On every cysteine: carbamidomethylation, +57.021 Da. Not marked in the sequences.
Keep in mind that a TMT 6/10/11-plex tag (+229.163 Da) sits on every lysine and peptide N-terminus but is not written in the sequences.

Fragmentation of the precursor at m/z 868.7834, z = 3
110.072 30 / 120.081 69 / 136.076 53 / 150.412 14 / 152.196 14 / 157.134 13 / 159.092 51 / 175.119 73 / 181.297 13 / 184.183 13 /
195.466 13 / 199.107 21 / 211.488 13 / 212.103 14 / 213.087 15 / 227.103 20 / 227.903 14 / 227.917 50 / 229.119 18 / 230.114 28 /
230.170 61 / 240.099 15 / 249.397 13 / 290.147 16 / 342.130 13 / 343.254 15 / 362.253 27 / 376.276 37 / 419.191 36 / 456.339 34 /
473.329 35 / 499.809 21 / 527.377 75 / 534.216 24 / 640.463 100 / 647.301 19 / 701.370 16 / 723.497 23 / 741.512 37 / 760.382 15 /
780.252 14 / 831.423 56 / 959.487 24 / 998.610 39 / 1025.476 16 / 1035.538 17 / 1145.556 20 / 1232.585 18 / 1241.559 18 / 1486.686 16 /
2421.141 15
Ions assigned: 175.119 -> y1 +R, 290.147 -> y2 +D, 419.191 -> y3 +E, 534.216 -> y4 +D, 647.301 -> y5 +I, 760.382 -> y6 +L, 831.423 -> y7 +A, 959.487 -> y8 +Q, 1145.556 -> y9 +W, 1232.585 -> y10 +S, 343.254 -> b1 +L, 456.339 -> b2 +L, 527.377 -> b3 +A, 640.463 -> b4 +I, 741.512 -> b5 +T, 998.610 -> b7 +QE, 723.497 -> b5-H2O, 212.103 -> int TQ-H2O, 229.119 -> int ID, 230.114 -> int TQ, 159.092 -> immonium W, 230.170 -> tag ion
Proposed peptide: LLAITQEASDTSWQALIDEDR
Confidence in the match: near certain
PTMs: only the fixed ones | Molecular formula: C110[13C]4H183N28[15N]O40 | Calculated monoisotopic mass: 2603.3282 Da | Error: +0.1 ppm | Matched intensity: 56% | Cleavages seen: 16 of 20 | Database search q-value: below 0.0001 | Protein: Sarcolemmal membrane-associated protein (SLMAP, Q14BN4) | Taxon: Homo sapiens | Stretches of unproven order: Q6-E7, A8-T11

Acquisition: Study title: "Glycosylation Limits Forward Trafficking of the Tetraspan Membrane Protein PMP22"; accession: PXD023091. Biological source: Homo sapiens. Conditions of this sample: strain: HEK293; material: cell lysate; treatment: anti-myc co-immunoprecipitation (PMP22 bait); extract: anti-myc immunoprecipitate; method: TMT 6-plex, MudPIT LC-MS/MS. The protease used was trypsin. Peptide fragmentation: HCD.